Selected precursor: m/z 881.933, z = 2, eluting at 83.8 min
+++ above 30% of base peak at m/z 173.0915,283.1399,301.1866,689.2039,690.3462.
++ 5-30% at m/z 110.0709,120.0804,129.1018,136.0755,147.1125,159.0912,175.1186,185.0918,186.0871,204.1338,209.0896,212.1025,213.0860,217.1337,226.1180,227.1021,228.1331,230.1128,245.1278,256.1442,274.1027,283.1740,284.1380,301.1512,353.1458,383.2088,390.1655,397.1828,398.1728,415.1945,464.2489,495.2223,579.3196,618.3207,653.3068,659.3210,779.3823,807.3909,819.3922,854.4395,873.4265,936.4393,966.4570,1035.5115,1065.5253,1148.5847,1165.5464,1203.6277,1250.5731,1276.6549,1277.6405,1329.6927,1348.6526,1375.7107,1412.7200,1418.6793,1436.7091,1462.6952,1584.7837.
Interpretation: QTANPWVFEPEYPGK
Match confidence: 0.90
Also possible: none found
Modifications: none
Monoisotopic mass: 1761.8362 Da
Backbone bonds with an ion: 11 of 14
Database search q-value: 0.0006
Stretches of unproven order: Q1-T2, P5-W6, P10-E11
Assignments: 301.1866 y3 | 690.3462 y6 | 173.0915 TA internal | 283.1399 b3-H2O | 464.2489 y4 | 1348.6526 y11 | 397.1828 b4-H2O | 284.1380 PW internal | 966.4570 y8 | 230.1128 b2 | 136.0755 immonium Y | 1065.5253 y9 | 212.1025 b2-H2O | 256.1442 PW-CO internal | 227.1021 EP internal | 204.1338 y2 | 129.1018 y1-H2O | 390.1655 PEY internal | 659.3210 PWVFE internal | 383.2088 PWV internal | 186.0871 AN internal | 495.2223 b5-NH3 | 415.1945 b4 | 159.0912 immonium W | 209.0896 EP-H2O internal | 819.3922 y7 | 283.1740 y3-H2O | 1462.6952 y12 | 779.3823 b7-H2O | 213.0860 b2-NH3 | 301.1512 b3 | 147.1125 y1 | 120.0804 immonium F

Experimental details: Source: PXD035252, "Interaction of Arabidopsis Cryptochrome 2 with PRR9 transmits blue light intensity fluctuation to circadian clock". Taxonomy: Arabidopsis thaliana. Sample details: genotype: PRR9:PRR9-GFP transgenic; material: seedlings; treatment: blue light 40 µmol m-2 s-1; time: 5 h blue light from ZT0 (ZT5); medium: MS medium with 3% sucrose; extract: GFP-Trap immunoprecipitation of PRR9-GFP, on-bead trypsin digest. Protease: trypsin. Which instrument and fragmentation? Orbitrap Fusion Lumos and HCD.